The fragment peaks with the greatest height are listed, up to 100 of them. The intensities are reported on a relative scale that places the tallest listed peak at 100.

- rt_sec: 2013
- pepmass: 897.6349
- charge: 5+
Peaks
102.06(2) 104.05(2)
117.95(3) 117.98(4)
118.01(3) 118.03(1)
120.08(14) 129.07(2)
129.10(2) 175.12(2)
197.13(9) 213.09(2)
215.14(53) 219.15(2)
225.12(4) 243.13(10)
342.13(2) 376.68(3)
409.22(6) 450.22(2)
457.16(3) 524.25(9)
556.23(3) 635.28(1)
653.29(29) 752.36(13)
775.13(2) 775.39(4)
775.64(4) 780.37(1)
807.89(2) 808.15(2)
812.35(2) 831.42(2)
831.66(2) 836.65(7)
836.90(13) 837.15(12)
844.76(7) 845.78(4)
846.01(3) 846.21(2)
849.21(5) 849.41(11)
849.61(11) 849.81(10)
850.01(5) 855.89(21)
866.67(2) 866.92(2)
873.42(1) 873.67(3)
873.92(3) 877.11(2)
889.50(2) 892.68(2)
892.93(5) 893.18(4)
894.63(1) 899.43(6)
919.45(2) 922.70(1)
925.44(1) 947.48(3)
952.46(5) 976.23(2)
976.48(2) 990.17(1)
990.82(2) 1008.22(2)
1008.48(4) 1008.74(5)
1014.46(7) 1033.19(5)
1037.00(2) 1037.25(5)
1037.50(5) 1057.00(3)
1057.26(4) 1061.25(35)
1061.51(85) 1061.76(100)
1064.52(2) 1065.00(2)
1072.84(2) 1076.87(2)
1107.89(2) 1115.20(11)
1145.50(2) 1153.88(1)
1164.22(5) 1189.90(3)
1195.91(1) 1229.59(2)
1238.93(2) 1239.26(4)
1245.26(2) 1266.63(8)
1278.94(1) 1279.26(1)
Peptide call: EIPDEDVVKIMGHRQPGEDYKTVHPPLEEMDFVEDYAR
Estimated confidence: 90%
Modified residues: none
Molecular formula: C197H299N51O65S2
Mass error: +6.3 ppm
Matched intensity: 36%
Bonds covered: 14 of 37
Neutral mass: 4483.138 Da
Residues the ladder does not order: E1-I2, P3-V7, V8-K9, I10-D19, Y20-H24, L27-E29, Y36-A37
Fragment annotation:
mz,ion
175.12,y1
409.22,y3
524.25,y4
653.29,y5
752.36,y6
376.68,y6^2
899.43,y7
450.22,y7^2
1014.46,y8
1145.50,y9
855.89,y14^2
780.37,y19^3
1153.88,y29^3
1229.59,y31^3
849.21,y36^5
243.13,b2
990.17,b26^3
1195.91,b31^3
635.28,y5-H2O
225.12,b2-H2O
1008.48,b9-NH3
1064.52,b19-H2O^2
1065.00,b19-NH3^2
102.06,a1
215.14,a2
342.13,internal-PDE
457.16,internal-PDED
556.23,internal-PDEDV
104.05,immonium M
120.08,immonium F
849.41,y36^5 13C
849.61,y36^5 13C2
849.81,y36^5 13C3

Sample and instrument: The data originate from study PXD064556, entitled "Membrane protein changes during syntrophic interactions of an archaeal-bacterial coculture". Species in the dataset: Nitratidesulfovibrio vulgaris str. Hildenborough and Methanococcus maripaludis S2. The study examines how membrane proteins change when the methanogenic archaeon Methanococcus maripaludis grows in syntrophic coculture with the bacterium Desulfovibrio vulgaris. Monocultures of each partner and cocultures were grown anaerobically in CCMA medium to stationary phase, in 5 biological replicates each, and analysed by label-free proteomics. Sample details: treatment: monoculture; material: whole cells; medium: CCMA medium, anaerobic, 37 °C; time: stationary phase. Digestion protease: trypsin. The fragmentation method was HCD, and the measurements were made on Orbitrap Exploris 480.